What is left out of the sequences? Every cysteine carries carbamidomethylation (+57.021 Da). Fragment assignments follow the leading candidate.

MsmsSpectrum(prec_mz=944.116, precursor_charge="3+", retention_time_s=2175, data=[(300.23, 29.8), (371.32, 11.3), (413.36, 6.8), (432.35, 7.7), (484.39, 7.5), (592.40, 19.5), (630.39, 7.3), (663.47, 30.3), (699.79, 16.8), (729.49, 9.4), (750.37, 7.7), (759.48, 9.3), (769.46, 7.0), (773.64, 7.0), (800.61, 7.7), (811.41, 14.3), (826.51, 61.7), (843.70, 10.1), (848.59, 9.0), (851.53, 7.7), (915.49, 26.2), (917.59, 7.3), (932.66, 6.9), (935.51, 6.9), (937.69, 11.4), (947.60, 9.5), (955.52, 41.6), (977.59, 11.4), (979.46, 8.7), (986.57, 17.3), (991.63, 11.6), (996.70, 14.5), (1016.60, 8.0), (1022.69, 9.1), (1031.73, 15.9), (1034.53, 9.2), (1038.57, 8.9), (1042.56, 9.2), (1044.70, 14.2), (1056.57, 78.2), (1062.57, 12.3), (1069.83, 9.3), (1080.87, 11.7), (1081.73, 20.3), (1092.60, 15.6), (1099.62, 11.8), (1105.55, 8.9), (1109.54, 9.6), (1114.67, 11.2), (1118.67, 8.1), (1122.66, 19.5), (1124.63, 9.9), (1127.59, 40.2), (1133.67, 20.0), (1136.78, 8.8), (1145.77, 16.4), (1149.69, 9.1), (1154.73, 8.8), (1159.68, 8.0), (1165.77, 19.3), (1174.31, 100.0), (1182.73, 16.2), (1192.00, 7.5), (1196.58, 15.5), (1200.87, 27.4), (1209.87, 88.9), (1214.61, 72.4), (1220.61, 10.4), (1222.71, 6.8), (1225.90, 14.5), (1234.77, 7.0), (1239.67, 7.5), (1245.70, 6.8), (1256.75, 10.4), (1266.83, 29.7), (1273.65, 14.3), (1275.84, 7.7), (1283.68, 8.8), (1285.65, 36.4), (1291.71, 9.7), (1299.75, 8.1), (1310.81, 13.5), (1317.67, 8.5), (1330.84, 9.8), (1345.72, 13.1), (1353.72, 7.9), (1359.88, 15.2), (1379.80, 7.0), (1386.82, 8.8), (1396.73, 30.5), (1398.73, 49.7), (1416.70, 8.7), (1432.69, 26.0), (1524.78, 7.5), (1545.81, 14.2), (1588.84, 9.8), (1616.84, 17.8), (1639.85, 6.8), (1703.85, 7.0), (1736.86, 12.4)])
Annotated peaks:
b3 300.23
b4 413.36
y4 432.35
b5 484.39
y5 592.40
y6 663.47
b14++ 699.79
b8 769.46
b15++ 773.64
y7 826.51
b17-H2O++ 843.70
y8 955.52
b10 996.70
y19-H2O++ 1022.69
y19++ 1031.73
y9-H2O 1038.57
y9 1056.57
y10-H2O 1109.54
y10 1127.59
y21-H2O++ 1136.78
y21++ 1145.77
a12 1154.73
y22++ 1174.31
b12 1182.73
y11-H2O 1196.58
y23++ 1209.87
y11 1214.61
b24-H2O++ 1234.77
b13 1283.68
y12 1285.65
y25++ 1330.84
b14 1398.73
y13 1432.69
b15 1545.81
b16 1616.84
b17 1703.85
Leading candidate: LGELAGEVARGETDFASATEYACSAVR
Confidence: very strong, 99%
PTMs: only the fixed ones
Calculated monoisotopic mass: 2829.3239 Da
Bond coverage: 19 of 26
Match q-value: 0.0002
Measured neutral mass: 2829.326 Da
Order taken from the database: L1-G2, E7-V8, A9-R10, G11-E12, S24-R27

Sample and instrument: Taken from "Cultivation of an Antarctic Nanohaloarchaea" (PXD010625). The sample: run type: fraction series; organism: Candidatus Nanohaloarchaeum antarcticus with Halorubrum lacusprofundi (enrichment co-culture); material: cells (whole cell protein extract); extract: SDS-PAGE gel slice, in-gel trypsin digest; fraction: gel slice below 52 kDa. The digest was prepared with trypsin. Recorded on Orbitrap Fusion Lumos. Expect fragment mass errors of up to 0.5 m/z.